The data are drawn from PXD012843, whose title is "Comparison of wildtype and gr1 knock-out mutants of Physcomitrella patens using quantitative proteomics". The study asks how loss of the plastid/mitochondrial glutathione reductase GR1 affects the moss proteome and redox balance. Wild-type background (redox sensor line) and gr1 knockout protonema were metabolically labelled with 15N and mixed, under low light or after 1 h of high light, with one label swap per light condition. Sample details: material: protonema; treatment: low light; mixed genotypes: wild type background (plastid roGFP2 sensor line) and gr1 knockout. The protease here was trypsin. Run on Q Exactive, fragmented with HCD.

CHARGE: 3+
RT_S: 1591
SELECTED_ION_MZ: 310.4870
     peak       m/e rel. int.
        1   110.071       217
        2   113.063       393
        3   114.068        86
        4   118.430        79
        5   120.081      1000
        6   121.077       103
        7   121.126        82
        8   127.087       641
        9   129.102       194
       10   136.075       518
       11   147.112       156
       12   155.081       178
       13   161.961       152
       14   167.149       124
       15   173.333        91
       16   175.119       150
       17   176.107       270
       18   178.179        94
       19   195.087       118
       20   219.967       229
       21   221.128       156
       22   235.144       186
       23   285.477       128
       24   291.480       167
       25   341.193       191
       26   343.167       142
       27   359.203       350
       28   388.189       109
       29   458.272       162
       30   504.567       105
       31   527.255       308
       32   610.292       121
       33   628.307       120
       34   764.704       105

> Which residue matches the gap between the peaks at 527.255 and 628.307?
The interval measures 101.052 and matches threonine (T), residue mass 101.048.

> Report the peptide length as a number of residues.
9 residues in total.

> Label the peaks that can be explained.
y1 +K 147.112, y3 +GH 341.193, y5 +GE 527.255, y6 +T 628.307, y7 2+ +F 388.189, y8 3+ +P 291.480, b2 +GP 155.081, y1-H2O 129.102, y6-H2O 610.292, a2 127.087, internal-GH 195.087, Imm-H 110.071, Imm-F 120.081

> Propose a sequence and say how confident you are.
GPFTGEGHK, confident, 98%